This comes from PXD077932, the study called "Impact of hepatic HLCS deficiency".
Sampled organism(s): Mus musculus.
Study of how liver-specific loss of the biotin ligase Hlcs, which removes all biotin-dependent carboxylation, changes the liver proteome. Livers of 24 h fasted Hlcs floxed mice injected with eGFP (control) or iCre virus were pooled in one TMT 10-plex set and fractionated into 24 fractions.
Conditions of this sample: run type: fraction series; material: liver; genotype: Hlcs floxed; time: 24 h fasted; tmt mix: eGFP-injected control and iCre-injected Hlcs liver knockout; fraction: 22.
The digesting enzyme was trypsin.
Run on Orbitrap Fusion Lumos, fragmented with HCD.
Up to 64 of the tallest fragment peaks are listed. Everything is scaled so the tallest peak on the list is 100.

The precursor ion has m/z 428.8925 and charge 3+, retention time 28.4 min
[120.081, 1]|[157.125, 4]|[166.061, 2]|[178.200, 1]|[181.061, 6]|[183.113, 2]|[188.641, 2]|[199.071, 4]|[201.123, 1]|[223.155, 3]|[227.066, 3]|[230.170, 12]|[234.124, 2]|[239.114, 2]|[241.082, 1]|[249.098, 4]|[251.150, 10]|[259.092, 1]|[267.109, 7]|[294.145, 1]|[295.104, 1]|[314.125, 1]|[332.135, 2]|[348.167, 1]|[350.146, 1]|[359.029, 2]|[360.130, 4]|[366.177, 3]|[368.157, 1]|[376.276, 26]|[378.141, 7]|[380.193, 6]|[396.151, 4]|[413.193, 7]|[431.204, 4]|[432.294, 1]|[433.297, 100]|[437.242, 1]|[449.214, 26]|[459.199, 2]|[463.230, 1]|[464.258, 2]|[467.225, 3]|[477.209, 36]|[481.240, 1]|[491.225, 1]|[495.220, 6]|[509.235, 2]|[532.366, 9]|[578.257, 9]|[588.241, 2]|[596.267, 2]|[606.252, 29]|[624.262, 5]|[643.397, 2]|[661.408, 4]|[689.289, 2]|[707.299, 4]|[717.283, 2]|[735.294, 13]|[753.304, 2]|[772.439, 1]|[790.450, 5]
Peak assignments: y1 +K[+229.1629] (376.276), y1++ (188.641), y2 +G (433.297), y3 +V (532.366), y4 +E (661.408), y5 +E (790.450), y6++ +H (464.258), b4 (495.220), b5 +E (624.262), b6 +E (753.304), y4-H2O (643.397), y5-H2O (772.439), b2-H2O (227.066), b4-H2O (477.209), b5-H2O (606.252), b6-H2O (735.294), a4 (467.225), a5 (596.267), int LH-CO (223.155), int HE-CO (239.114), int EE-H2O (241.082), int HE-H2O (249.098), int LH (251.150), int EE (259.092), int HE (267.109), int DLH (366.177), int HEE-H2O (378.141), int LHE (380.193), int HEE (396.151), int LHEE (509.235), intact tag (230.170)
Interpretation: EDLHEEVGK[+229.1629]
Match confidence: 99%
Chemical formula: C52[13C]4H90N13[15N]O20
Monoisotopic mass: 1283.6560 Da
Mass error: -0.3 ppm
Backbone bonds with an ion: 6 of 8
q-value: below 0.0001
Protein match: High mobility group nucleosome-binding domain-containing protein 5 (Hmgn5, Q9JL35)
Location: 246-254
Neutral mass: 1283.656 Da
Residues the ladder does not order: E1-L3